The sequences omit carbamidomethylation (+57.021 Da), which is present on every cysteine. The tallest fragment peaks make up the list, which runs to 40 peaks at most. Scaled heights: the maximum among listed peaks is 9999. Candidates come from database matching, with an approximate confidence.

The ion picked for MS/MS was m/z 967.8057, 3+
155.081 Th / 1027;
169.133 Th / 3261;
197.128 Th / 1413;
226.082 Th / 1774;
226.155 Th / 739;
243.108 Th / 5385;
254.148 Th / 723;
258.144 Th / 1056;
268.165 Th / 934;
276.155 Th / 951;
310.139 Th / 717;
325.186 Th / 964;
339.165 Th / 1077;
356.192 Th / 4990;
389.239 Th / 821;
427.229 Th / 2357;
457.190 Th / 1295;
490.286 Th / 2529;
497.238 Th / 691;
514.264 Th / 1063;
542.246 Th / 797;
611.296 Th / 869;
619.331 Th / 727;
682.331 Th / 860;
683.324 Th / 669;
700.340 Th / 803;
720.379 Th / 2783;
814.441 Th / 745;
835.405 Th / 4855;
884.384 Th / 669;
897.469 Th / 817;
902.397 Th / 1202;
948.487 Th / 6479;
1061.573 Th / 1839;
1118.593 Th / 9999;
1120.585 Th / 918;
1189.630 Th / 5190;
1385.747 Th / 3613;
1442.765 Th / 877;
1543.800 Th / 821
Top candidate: NQLASWSDPTEETGPVAGILDTETLEK [secure]
Chemical formula: C125H197N31O48; Matched intensity: 91%; Bond coverage: 18 of 26; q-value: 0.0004
Peak labels: y2 at 276.155 | y3 at 389.239 | y4 at 490.286 | y5 at 619.331 | y6 at 720.379 | y7 at 835.405 | y8 at 948.487 | y9 at 1061.573 | y10 at 1118.593 | y11 at 1189.630 | y13 at 1385.747 | y14 at 1442.765 | b2 at 243.108 | b3 at 356.192 | b4 at 427.229 | b5 at 514.264 | b6 at 700.340 | b8 at 902.397 | y2-H2O at 258.144 | b2-NH3 at 226.082 | b3-NH3 at 339.165 | b5-NH3 at 497.238 | b6-H2O at 682.331 | b8-H2O at 884.384 | int(GP) at 155.081 | int(PV-CO) at 169.133 | int(PV) at 197.128 | int(GPV) at 254.148 | int(PVA) at 268.165 | int(GPVA) at 325.186 | int(PTEE) at 457.190

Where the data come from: Sample source (organism): Cricetulus griseus. The digesting enzyme was trypsin. What were the spectra measured on? Q Exactive HF. Peaks come from MaxQuant's processed lists, in which most multiply charged fragments are given as 1+.